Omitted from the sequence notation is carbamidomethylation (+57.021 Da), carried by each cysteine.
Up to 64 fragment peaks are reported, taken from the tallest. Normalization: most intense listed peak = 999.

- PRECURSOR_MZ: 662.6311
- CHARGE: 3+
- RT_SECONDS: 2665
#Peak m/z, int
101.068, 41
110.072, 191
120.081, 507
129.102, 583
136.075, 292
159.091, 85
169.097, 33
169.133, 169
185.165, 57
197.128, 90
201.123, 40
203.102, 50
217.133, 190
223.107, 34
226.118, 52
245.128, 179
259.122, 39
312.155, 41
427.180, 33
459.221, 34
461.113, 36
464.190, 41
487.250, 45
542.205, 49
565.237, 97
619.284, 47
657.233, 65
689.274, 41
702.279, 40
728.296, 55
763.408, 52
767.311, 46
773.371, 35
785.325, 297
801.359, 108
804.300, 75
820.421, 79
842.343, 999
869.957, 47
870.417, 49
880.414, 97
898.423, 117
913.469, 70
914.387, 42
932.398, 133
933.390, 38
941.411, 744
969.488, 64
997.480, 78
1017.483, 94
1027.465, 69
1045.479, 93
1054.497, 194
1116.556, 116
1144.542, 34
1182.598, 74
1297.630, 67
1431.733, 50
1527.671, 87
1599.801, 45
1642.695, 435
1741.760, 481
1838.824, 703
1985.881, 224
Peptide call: FPVDDDDKIVGGYTCRE (very likely)
Chemical formula: C85H128N22O31S
Monoisotopic mass: 1984.8837 Da
Error: -6.1 ppm
Backbone bonds with an ion: 13 of 16
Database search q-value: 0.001
Precursor neutral mass: 1984.871 Da
Marked peaks:
| m/z | ion |
|---|---|
| 120.08 | imm F |
| 136.08 | imm Y |
| 169.13 | PV-28 internal |
| 197.13 | PV internal |
| 217.13 | a2 |
| 245.13 | b2 |
| 312.16 | PVD internal |
| 427.18 | PVDD internal |
| 459.22 | b4 |
| 461.11 | DDDD internal |
| 464.19 | y3 |
| 542.21 | PVDDD internal |
| 565.24 | y4 |
| 657.23 | PVDDDD internal |
| 689.27 | b6 |
| 728.30 | y5 |
| 767.31 | y6-18 |
| 785.33 | y6 |
| 804.30 | b7 |
| 842.34 | y7 |
| 914.39 | b8-18 |
| 932.40 | b8 |
| 941.41 | y8 |
| 1017.48 | a9 |
| 1027.47 | b9-18 |
| 1045.48 | b9 |
| 1054.50 | y9 |
| 1116.56 | a10 |
| 1144.54 | b10 |
| 1182.60 | y10 |
| 1297.63 | y11 |
| 1527.67 | y13 |
| 1642.70 | y14 |
| 1741.76 | y15 |
| 1838.82 | b16 |
| 1985.88 | precursor |

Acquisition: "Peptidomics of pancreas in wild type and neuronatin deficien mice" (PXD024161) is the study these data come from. The sample originates from Mus musculus. The sample: material: pancreas; extract: peptides, guanidine HCl extraction and solid phase extraction, reduced and alkylated. No protease digestion was performed before the peptides were measured. The mass spectrometer was Q Exactive.